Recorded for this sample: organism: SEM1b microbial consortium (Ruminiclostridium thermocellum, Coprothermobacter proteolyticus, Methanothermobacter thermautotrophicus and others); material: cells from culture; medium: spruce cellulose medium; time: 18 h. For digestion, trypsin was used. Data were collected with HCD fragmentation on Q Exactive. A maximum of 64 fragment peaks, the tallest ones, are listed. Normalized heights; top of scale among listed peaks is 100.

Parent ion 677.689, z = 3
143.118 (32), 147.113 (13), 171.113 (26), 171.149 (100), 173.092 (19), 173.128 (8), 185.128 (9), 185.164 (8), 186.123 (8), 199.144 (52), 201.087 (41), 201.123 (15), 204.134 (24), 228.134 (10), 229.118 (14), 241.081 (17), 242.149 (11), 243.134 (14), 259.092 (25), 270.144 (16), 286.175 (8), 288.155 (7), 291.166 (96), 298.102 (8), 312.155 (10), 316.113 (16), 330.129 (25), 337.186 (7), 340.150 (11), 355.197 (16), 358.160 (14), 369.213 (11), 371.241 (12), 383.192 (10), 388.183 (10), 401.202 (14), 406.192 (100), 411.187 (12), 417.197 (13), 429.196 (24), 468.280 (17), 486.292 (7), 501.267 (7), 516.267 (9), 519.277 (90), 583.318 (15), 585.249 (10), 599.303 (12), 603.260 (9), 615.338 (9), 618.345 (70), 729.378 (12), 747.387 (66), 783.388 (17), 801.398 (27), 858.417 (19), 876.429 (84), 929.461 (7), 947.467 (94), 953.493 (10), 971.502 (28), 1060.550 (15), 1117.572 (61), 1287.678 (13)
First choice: VVSSIEEGIGLAEEVIDSGK
Confidence: confident
Share of listed intensity explained: 91%
Backbone bonds with an ion: 17 of 19
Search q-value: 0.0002
From protein: Anthranilate phosphoribosyltransferase (trpD, A3DDS8)
Protein positions: 303-322
Protein's organism: Acetivibrio thermocellus
Stretches of unproven order: S4-I5
What each peak is:
ion	m/z
GI-CO internal	143.118
y1	147.113
GI internal	171.113
a2	171.149
AE-CO internal	173.092
SI-CO internal	173.128
LA internal	185.128
y2-H2O	186.123
b2	199.144
AE internal	201.087
SI internal	201.123
y2	204.134
GIG internal	228.134
EV internal	229.118
EE-H2O internal	241.081
GLA internal	242.149
IE internal	243.134
EE internal	259.092
SSI-H2O internal	270.144
b3	286.175
SSI internal	288.155
y3	291.166
EEG-H2O internal	298.102
EEG internal	316.113
AEE internal	330.129
EEV-H2O internal	340.150
b4-H2O	355.197
EEV internal	358.160
y4-H2O	388.183
y4	406.192
SSIE internal	417.197
IEEG internal	429.196
b5-H2O	468.280
b5	486.292
y5-H2O	501.267
y5	519.277
b6	615.338
y6	618.345
y7-H2O	729.378
y7	747.387
b8-H2O	783.388
b8	801.398
y8-H2O	858.417
y8	876.429
y9-H2O	929.461
y9	947.467
b10-H2O	953.493
b10	971.502
y10	1060.550
y11	1117.572
y13	1287.678